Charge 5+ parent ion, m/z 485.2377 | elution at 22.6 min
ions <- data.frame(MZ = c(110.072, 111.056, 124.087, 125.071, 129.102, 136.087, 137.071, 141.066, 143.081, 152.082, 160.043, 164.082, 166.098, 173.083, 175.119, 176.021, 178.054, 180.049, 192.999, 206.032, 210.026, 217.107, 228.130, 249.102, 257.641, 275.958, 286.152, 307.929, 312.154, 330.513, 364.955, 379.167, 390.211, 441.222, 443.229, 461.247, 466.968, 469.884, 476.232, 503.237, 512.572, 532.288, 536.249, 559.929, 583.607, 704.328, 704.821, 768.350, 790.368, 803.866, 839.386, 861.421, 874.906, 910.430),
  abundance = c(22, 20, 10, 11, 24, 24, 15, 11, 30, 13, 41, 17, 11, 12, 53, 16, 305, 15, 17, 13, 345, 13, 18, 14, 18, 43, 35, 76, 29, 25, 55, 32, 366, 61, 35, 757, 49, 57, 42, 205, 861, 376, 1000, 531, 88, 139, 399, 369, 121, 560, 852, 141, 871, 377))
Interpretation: EREQEGHRQEQQAAAAAAASQR - confident, 99%
Mods: none; Precursor mass error: +1.1 ppm; Matched intensity: 79%; Cleavages seen: 11 of 21; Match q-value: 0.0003
Peak assignments: [(175.119, "y1"), (390.211, "y3"), (461.247, "y4"), (532.288, "y5"), (286.152, "b2"), (704.328, "b11++"), (469.884, "b11+++"), (768.350, "b12++"), (512.572, "b12+++"), (803.866, "b13++"), (536.249, "b13+++"), (839.386, "b14++"), (559.929, "b14+++"), (874.906, "b15++"), (583.607, "b15+++"), (910.430, "b16++"), (443.229, "y4-H2O"), (257.641, "y5-H2O++"), (503.237, "b8-NH3++"), (143.081, "internal AA"), (110.072, "imm(H)")]

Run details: Taxonomy: Chlamydomonas reinhardtii. Sample details: material: isolated lipid droplets; treatment: nitrogen starvation; genotype: abhd1-1 knockout. The peptides come from proteins digested with trypsin. Instrument: Q Exactive HF.